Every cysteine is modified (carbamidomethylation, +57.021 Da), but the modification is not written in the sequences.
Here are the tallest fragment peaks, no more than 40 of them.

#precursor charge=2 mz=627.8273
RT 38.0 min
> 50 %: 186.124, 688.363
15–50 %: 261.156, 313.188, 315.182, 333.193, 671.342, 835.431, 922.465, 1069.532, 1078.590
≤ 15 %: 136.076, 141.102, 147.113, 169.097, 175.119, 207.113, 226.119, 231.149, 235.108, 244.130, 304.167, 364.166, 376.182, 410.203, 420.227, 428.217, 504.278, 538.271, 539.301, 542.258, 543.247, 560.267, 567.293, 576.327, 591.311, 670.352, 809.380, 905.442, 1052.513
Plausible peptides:
* GKFSFPSKDNK | 99%
Elemental formula: C57H87N15O17
Calculated mass: 1253.6404 Da
Error: -0.3 ppm
Bonds covered: 9 of 10
Neutral mass: 1253.640 Da
Labelled peaks: y(1) = 147.113, b(2)-NH3 = 169.097, b(2) = 186.124, int(FS-CO) = 207.113, int(FS) = 235.108, y(2)-NH3 = 244.130, y(2) = 261.156, int(PSK) = 313.188, b(3)-H2O = 315.182, b(3) = 333.193, y(3) = 376.182, b(4) = 420.227, int(PSKD) = 428.217, y(4) = 504.278, a(5) = 539.301, int(PSKDN) = 542.258, b(5) = 567.293, y(5) = 591.311, y(6)-H2O = 670.352, y(6)-NH3 = 671.342, y(6) = 688.363, y(7) = 835.431, y(8)-NH3 = 905.442, y(8) = 922.465, y(9)-NH3 = 1052.513, y(9) = 1069.532

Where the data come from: The biological material was derived from Bombyx mori. Conditions of this sample: material: whole animal; time: egg, freshly laid (white); stage: egg. Protease used: trypsin. These are HCD spectra acquired on Orbitrap Exploris 480.